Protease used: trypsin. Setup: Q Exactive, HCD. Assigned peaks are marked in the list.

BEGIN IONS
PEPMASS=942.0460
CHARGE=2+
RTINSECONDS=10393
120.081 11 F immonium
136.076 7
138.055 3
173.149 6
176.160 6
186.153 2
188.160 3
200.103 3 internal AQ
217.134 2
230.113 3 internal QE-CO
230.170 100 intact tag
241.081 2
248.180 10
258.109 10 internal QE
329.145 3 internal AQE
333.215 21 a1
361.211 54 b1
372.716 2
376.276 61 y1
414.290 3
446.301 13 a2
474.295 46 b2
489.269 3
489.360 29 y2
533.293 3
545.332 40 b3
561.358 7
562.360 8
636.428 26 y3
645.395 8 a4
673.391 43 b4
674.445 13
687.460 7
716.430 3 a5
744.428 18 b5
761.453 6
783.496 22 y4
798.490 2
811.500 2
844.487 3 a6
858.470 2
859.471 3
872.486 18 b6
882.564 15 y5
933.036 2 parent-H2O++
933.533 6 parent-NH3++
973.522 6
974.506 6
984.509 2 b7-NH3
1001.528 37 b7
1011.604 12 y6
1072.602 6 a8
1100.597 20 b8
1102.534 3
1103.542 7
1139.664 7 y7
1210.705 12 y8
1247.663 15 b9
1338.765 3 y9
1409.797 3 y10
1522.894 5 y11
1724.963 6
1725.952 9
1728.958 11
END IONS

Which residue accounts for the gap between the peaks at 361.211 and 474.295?
The gap amounts to 113.084; the matching residue is leucine or isoleucine (L/I) at residue mass 113.084.

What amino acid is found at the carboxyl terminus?
It is lysine (K).

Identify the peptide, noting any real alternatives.
[TMT6plex]-MLAQAQEVFFLK[TMT6plex] (prob. 99%)

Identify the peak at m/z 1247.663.
Identity of m/z 1247.663: b9 - the first 9 residues (MLAQAQEVF), charge 1+.

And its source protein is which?
Programmed cell death 6-interacting protein (PDCD6IP, Q8WUM4), residues 191 to 202.